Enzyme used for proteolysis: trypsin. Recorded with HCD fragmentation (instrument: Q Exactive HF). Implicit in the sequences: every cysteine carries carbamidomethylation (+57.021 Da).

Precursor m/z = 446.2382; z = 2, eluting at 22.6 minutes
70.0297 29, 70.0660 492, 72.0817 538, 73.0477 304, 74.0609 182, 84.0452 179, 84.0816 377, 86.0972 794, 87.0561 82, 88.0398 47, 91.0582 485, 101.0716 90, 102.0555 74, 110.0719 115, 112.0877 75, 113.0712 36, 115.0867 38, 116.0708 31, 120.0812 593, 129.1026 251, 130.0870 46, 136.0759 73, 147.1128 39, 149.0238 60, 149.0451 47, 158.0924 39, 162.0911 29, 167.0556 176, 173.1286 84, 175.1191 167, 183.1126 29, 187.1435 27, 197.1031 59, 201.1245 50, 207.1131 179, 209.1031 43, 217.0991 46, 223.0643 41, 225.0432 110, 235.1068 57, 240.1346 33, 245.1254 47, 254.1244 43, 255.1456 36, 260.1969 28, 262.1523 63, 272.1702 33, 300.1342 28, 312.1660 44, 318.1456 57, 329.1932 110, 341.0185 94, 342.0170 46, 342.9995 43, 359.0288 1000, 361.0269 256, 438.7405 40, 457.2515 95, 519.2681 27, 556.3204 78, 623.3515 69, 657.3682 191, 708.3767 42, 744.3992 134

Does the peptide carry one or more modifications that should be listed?
Nope.

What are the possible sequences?
FSTVQGPR
Estimated confidence: secure, 99%
Not ruled out: none in contention

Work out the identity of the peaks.
175.12: y1 +R, 272.17: y2 +P, 329.19: y3 +G, 457.25: y4 +Q, 556.32: y5 +V, 657.37: y6 +T, 744.40: y7 +S, 235.11: b2 +FS, 158.09: y1-NH3, 255.15: y2-NH3, 312.17: y3-NH3, 217.10: b2-H2O, 318.15: b3-H2O, 207.11: a2, 70.07: Imm-P, 72.08: Imm-V, 74.06: Imm-T, 84.05: Imm-Q-NH3, 101.07: Imm-Q, 112.09: Imm-R-NH3, 120.08: Imm-F

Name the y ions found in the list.
y1, y2, y3, y4, y5, y6 and y7.

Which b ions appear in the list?
b2.

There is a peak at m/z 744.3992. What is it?
You are looking at y7 at m/z 744.3992, which corresponds to the last 7 residues (STVQGPR), charge 1+.